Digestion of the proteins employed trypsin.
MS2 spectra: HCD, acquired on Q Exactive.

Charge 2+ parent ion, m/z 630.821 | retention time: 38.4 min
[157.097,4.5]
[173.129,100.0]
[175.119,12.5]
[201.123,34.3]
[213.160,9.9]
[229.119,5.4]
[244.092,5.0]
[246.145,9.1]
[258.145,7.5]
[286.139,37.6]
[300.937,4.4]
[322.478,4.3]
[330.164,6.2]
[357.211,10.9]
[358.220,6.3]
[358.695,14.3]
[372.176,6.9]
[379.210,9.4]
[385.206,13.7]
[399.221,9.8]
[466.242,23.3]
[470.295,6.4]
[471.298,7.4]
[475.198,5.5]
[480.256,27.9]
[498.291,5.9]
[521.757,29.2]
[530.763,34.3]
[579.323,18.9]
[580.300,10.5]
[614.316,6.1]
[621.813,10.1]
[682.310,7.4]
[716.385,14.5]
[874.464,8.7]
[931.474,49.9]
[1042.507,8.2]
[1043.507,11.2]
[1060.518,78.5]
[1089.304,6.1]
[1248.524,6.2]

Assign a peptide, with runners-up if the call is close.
{"TVEGGTHVTGFR": "99%"}

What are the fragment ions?
mz,ion
173.129,a2
175.119,y1
201.123,b2
229.119,int(VE)
244.092,int(EGG)
258.145,int(VTG)
286.139,int(VEG)
330.164,b3
358.695,y6(2+)
379.210,y3
466.242,y9(2+)
480.256,y4
521.757,y10-H2O(2+)
530.763,y10(2+)
579.323,y5
580.300,y11(2+)
621.813,parent-H2O(2+)
682.310,b7
716.385,y6
874.464,y8
931.474,y9
1042.507,y10-H2O
1043.507,y10-NH3
1060.518,y10

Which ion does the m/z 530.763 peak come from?
Ion y10(2+) is the peak at m/z 530.763: the last 10 residues (EGGTHVTGFR), charge 2+.

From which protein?
Type 2 topoisomerase subunit B (gyrB, O67137), residues 280 to 291.

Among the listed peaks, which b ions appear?
b2, b3 and b7.